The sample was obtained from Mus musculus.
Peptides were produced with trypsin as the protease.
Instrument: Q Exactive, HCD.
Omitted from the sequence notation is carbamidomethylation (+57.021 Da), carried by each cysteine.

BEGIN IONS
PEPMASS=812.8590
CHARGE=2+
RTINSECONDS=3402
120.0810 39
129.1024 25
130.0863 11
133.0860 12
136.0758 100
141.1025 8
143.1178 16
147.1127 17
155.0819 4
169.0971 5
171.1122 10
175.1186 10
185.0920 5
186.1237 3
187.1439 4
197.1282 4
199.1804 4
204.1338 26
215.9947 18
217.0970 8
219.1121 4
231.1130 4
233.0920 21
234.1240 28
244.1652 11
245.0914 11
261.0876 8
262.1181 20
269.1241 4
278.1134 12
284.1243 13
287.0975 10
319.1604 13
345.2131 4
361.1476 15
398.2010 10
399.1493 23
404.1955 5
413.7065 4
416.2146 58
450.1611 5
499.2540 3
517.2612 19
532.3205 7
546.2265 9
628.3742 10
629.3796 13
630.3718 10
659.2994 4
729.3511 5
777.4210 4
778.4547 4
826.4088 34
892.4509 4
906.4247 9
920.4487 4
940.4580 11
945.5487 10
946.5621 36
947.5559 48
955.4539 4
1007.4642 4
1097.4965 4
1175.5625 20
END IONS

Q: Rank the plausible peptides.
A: YNGDPADDFLTPDGK 99%

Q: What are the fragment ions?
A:
imm. F	120.0810
y1-H2O	129.1024
y1-NH3	130.0863
imm. Y	136.0758
y1	147.1127
y2-H2O	186.1237
y2	204.1338
b2-NH3	261.0876
b2	278.1134
int. DPA	284.1243
int. NGD	287.0975
y3	319.1604
y4-H2O	398.2010
int. DPAD	399.1493
y4	416.2146
b4	450.1611
y5-H2O	499.2540
y5	517.2612
int. PADDFL	659.2994
y7	777.4210
y8	892.4509
y9	1007.4642
y11	1175.5625